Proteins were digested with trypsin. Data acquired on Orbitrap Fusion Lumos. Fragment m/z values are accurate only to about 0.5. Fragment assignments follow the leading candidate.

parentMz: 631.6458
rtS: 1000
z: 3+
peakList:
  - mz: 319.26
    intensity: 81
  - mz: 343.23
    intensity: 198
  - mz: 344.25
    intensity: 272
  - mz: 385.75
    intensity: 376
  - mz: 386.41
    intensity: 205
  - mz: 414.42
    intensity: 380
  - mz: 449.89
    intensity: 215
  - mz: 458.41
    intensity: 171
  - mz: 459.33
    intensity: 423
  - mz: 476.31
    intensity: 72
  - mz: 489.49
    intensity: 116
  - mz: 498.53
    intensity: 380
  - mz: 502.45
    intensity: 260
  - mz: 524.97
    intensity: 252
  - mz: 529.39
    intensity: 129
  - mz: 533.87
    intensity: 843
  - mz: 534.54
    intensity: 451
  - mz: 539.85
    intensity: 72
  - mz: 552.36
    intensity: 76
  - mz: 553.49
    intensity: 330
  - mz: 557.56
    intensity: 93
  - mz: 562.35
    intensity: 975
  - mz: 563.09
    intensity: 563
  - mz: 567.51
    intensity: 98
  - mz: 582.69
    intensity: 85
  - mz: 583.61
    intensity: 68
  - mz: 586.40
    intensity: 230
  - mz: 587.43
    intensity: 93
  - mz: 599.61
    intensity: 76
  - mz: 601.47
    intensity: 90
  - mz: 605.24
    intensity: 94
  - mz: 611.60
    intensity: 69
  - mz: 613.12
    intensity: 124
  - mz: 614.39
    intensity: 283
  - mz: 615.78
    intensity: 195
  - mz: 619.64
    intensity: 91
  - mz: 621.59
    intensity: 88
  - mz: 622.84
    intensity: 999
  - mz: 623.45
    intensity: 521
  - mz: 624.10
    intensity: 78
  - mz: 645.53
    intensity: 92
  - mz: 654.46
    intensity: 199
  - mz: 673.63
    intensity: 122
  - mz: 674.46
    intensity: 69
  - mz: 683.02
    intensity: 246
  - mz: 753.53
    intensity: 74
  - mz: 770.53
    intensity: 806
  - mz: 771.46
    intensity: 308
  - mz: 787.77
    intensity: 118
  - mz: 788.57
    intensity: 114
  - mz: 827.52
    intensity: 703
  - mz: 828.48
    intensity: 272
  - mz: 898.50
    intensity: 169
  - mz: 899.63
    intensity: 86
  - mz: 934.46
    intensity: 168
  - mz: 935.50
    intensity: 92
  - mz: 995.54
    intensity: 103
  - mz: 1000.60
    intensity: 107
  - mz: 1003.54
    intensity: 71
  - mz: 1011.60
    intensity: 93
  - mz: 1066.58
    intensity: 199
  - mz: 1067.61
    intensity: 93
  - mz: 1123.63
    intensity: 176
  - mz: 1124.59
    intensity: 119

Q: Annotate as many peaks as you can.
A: 319.26: y3, 529.39: y5, 586.40: y6, 673.63: y7, 770.53: y8, 385.75: y8++, 827.52: y9, 414.42: y9++, 898.50: y10, 449.89: y10++, 557.56: y13++, 343.23: b3, 995.54: b11, 498.53: b11++, 1066.58: b12, 533.87: b12++, 1123.63: b13, 562.35: b13++, 654.46: b15++, 683.02: b16++, 753.53: y8-NH3, 476.31: y11-H2O++, 489.49: b11-H2O++, 524.97: b12-H2O++, 553.49: b13-H2O++, 645.53: b15-H2O++, 587.43: y6 iso1, 674.46: y7 iso1, 771.46: y8 iso1, 828.48: y9 iso1, 899.63: y10 iso1, 1067.61: b12 iso1, 1124.59: b13 iso1

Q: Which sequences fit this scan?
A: GERGPPGESGAAGPSGPIGSR 0.99

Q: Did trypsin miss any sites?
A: Yes, 1; the enzyme did not cut after R3.